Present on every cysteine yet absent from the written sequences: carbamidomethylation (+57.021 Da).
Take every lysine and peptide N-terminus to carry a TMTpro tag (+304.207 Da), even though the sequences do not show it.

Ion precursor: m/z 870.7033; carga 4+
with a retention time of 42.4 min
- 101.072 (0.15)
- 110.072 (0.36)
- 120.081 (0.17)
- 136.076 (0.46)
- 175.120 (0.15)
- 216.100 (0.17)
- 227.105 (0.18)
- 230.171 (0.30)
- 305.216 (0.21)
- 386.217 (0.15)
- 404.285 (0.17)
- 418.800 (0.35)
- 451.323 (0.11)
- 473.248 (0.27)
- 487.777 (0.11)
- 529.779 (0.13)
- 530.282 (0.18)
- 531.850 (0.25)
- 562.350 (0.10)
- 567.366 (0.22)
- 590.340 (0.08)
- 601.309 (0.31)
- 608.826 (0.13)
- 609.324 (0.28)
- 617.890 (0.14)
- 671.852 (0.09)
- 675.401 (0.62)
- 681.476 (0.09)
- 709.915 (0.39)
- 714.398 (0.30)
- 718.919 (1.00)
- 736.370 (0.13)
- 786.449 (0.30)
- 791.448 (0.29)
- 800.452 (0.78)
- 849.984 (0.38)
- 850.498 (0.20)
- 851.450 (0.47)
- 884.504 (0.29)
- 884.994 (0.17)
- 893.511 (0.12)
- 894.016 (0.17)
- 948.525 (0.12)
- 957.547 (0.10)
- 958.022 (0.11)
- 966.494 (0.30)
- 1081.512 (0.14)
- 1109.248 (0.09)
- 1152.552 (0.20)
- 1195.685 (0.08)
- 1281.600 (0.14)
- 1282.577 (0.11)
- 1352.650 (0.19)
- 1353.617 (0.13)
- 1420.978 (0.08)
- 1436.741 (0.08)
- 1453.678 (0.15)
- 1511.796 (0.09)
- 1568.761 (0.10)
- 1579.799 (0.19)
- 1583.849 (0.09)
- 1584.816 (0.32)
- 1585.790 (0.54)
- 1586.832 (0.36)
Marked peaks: {"101.072": "imm Q", "110.072": "imm H", "136.076": "imm Y", "175.120": "y1+", "216.100": "int(SQ)", "227.105": "int(PE)", "305.216": "cleaved tag", "386.217": "y3+", "404.285": "b1+", "418.800": "b2++", "473.248": "y4+", "531.850": "b4++", "567.366": "b5++", "601.309": "y5+", "617.890": "b6++", "675.401": "b7++", "709.915": "b8-H2O++", "714.398": "y6+", "718.919": "b8++", "791.448": "b9-H2O++", "800.452": "b9++", "849.984": "b10++", "851.450": "y7+", "884.504": "b11-H2O++", "884.994": "b11-NH3++", "893.511": "b11++", "894.016": "b11++ M+1", "948.525": "b12-H2O++", "957.547": "b12++", "966.494": "y8+", "1081.512": "y9+", "1152.552": "y10+", "1281.600": "y11+", "1352.650": "y12+", "1453.678": "y13+"}
Interpretation: VKPEATDSYVSQLTAEADDHLQSPNR
P(correct): 99%
Modifications: only the fixed ones
Elemental formula: C137[13C]14H241N37[15N]4O52
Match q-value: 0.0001
Observed mass: 3478.784 Da
Residues whose order the peaks leave open: P3-E4, P24-N25

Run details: Sample organism: Mus musculus. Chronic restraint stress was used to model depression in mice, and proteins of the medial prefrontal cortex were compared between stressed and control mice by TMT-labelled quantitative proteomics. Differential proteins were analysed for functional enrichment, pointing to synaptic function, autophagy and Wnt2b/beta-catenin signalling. Conditions of this sample: material: medial prefrontal cortex. Proteolysis was carried out with trypsin. The peptides were measured on Orbitrap Fusion Lumos.